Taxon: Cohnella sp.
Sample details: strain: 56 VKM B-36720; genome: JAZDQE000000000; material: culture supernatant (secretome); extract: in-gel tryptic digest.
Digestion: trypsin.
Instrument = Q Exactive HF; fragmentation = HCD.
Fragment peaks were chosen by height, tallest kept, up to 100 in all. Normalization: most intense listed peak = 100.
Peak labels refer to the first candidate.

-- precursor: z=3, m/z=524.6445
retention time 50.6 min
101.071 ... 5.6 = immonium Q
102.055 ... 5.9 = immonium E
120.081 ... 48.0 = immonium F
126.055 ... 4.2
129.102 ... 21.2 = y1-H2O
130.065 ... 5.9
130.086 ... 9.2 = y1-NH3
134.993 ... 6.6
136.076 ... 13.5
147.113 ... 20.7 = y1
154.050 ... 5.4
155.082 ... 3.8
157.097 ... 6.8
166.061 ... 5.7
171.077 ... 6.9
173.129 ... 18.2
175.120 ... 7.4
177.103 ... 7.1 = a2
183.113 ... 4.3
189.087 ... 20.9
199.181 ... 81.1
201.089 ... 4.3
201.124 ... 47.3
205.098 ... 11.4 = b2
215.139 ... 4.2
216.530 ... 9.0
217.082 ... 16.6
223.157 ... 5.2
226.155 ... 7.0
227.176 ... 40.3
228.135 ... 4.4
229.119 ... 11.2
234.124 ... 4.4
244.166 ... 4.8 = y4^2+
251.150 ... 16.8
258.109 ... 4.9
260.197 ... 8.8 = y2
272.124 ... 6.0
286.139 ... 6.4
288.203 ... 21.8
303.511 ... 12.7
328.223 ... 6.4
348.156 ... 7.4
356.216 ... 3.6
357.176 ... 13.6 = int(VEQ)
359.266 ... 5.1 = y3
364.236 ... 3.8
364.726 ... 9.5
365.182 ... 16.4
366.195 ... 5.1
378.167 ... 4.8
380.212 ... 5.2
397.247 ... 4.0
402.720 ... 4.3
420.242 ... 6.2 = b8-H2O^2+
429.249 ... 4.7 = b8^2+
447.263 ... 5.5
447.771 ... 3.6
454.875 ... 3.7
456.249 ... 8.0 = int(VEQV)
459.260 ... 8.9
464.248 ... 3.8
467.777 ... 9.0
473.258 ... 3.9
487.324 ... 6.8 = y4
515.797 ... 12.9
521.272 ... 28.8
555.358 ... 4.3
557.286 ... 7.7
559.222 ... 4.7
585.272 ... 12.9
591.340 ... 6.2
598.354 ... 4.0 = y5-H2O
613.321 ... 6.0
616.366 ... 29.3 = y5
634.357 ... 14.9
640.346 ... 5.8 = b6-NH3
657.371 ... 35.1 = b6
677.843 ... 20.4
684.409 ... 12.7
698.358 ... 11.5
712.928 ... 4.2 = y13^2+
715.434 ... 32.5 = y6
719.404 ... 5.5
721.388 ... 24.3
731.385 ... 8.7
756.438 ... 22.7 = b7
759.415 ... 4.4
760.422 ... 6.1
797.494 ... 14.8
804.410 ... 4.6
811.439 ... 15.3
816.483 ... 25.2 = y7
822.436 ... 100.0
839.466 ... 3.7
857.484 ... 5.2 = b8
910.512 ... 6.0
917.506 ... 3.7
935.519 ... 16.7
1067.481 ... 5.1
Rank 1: FGPKLNVTVEQVIK (99%)
Mods: none | Formula: C73H122N18O20 | Calculated mass: 1570.9083 Da | Error: +2.2 ppm | Source protein: S-layer homology domain-containing protein (KB449_35485, A0ABT6TTV6) | Protein positions: 112-125 | Measured neutral mass: 1570.912 Da | Order not shown by the fragments: P3-N6